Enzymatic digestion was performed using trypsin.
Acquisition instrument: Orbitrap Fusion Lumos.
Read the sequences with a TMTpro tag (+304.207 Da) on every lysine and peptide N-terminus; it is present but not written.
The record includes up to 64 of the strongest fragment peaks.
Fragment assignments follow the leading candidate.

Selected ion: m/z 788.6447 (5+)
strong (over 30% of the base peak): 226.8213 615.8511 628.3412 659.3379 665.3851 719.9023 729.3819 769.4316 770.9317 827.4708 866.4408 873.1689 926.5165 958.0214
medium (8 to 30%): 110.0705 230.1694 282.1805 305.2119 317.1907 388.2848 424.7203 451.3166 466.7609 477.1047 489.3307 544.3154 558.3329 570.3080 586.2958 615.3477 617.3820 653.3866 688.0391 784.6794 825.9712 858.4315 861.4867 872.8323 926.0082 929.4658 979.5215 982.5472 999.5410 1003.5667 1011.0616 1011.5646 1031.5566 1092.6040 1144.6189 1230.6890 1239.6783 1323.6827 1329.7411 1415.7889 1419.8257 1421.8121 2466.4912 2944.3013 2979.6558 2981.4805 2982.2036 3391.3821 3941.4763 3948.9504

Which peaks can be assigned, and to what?
317.1907  y3 +AAR
544.3154  y5 +NL
659.3379  y6 +D
858.4315  y8 +AQ
929.4658  y9 +A
570.3080  y11^2 +PL
1323.6827  y13 +PS
489.3307  b2 +LA
1003.5667  b8
1230.6890  b10 +QV
719.9023  b12^2 +AH
769.4316  b13^2 +V
825.9712  b14^2 +I
861.4867  b15^2 +A
926.0082  b16^2 +E
982.5472  b17^2 +L
1011.0616  b18^2 +G
1092.6040  b19^2 +Y
872.8323  b20^3 +K
282.1805  internal-PLA
653.3866  internal-GYK
110.0705  immonium H
305.2119  intact tag
873.1689  b20^3 iso1
926.5165  b16^2 iso1
1011.5646  b18^2 iso1

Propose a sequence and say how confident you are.
LAEGGSLAQVAHVIAELGYKPSPLAAQDNLAAR [99%]

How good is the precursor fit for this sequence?
We calculate m/z 788.6448, so the error is -0.1 ppm.

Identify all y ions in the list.
y3, y5, y6, y8, y9, y11 and y13.

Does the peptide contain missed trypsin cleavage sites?
None present.

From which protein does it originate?
Cation transport ATPase, E1-E2 family (Bd2609, Q6MK07), residues 151 to 183.